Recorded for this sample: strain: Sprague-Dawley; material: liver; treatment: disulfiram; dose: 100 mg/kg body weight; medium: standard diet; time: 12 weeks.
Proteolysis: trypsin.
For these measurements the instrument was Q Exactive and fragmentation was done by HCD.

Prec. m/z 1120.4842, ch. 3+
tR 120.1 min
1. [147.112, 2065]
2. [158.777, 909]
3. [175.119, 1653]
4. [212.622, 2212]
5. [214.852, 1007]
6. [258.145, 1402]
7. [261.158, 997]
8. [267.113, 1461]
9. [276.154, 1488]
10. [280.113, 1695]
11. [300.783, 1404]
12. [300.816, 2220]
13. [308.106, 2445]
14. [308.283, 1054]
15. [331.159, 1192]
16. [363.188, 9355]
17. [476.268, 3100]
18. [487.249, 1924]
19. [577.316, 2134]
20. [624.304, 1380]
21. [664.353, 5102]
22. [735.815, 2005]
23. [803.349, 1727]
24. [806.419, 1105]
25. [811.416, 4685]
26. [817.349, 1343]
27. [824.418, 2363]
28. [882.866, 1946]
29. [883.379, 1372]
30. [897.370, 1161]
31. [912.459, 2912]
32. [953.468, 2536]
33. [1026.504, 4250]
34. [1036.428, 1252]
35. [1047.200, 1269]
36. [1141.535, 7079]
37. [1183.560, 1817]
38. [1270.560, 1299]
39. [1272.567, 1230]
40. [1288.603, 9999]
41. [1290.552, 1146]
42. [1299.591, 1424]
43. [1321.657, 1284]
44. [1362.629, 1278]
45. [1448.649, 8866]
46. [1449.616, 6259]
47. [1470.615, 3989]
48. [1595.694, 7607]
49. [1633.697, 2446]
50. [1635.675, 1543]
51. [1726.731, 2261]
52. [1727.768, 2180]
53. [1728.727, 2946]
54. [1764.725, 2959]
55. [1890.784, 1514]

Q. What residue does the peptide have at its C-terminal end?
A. K = lysine.

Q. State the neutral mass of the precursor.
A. Neutral mass = 3 × (m/z − 1.00728) = 3358.431 Da.

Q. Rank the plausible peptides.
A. KSDGVHTVETEDGDYMFC(+57.02)FDNTFSTISEK, probability 99%

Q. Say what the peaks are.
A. [(147.112, "y1"), (258.145, "y2-H2O"), (276.154, "y2"), (308.106, "FC(+57.02) internal"), (331.159, "b3"), (363.188, "y3"), (476.268, "y4"), (487.249, "b5"), (577.316, "y5"), (624.304, "b6"), (664.353, "y6"), (735.815, "b14++"), (806.419, "b8-H2O"), (811.416, "y7"), (817.349, "b15++"), (824.418, "b8"), (882.866, "b16++"), (912.459, "y8"), (953.468, "b9"), (1026.504, "y9"), (1036.428, "b18++"), (1141.535, "y10"), (1183.560, "b11"), (1288.603, "y11"), (1448.649, "y12"), (1470.615, "b14"), (1595.694, "y13"), (1633.697, "b15"), (1726.731, "y14"), (1764.725, "b16")]

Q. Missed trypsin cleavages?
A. 1 missed: after K1.